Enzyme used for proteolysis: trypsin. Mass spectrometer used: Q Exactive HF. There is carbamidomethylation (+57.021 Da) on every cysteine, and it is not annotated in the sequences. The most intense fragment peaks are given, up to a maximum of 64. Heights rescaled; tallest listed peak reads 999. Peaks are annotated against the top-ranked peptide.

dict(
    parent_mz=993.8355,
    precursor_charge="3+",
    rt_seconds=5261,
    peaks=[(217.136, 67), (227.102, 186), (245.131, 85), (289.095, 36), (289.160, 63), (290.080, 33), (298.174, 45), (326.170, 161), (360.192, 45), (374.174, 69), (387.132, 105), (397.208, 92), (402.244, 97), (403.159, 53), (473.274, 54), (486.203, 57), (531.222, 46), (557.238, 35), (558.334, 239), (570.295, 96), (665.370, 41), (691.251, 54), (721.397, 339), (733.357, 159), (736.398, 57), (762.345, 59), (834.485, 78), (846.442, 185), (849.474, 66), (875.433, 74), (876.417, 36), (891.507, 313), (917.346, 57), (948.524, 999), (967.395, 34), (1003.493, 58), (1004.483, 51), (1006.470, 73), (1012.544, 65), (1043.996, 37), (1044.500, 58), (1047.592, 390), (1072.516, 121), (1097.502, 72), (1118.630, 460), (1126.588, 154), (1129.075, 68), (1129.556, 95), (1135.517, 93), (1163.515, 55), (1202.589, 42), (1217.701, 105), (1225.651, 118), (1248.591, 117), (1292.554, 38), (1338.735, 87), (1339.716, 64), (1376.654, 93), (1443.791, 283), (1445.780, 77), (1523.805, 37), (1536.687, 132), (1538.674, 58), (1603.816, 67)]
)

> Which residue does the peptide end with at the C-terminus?
Arginine, symbol R.

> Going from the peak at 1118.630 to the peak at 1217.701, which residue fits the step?
Peak-to-peak difference 99.071; matches valine (V), residue mass 99.068.

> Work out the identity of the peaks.
289.160 = y(2) +NR | 402.244 = y(3) +L | 558.334 = y(5) +GV | 721.397 = y(6) +Y | 834.485 = y(7) +I | 891.507 = y(8) +G | 948.524 = y(9) +G | 1047.592 = y(10) +V | 1118.630 = y(11) +A | 1217.701 = y(12) +V | 1443.791 = y(14) +PE | 1603.816 = y(15) +C | 245.131 = b(2) +LM | 374.174 = b(3) +E | 570.295 = b(5) +PV | 733.357 = b(6) +Y | 846.442 = b(7) +L | 1006.470 = b(8) +C | 1135.517 = b(9) +E | 1248.591 = b(10) +I | 1376.654 = b(11) +Q | 1536.687 = b(12) +C | 217.136 = a(2) | 227.102 = internal-EP | 289.095 = internal-QC | 290.080 = internal-CE | 326.170 = internal-EPV | 360.192 = internal-PVY | 387.132 = internal-CPE | 397.208 = internal-PEVA | 473.274 = internal-PVYL | 486.203 = internal-CPEV | 531.222 = internal-CEIQ | 762.345 = internal-PVYLCE

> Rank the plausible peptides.
LMEPVYLCEIQCPEVAVGGIYGVLNR, firm
Likely also present: STNGDTFLGGEDFDNALVNYLANEFKK, 3+, precursor 993.80. Ions: 736.398 = y(6) | 1012.544 = y(8) | 1126.588 = y(9) | 1225.651 = y(10) | 1338.735 = y(11)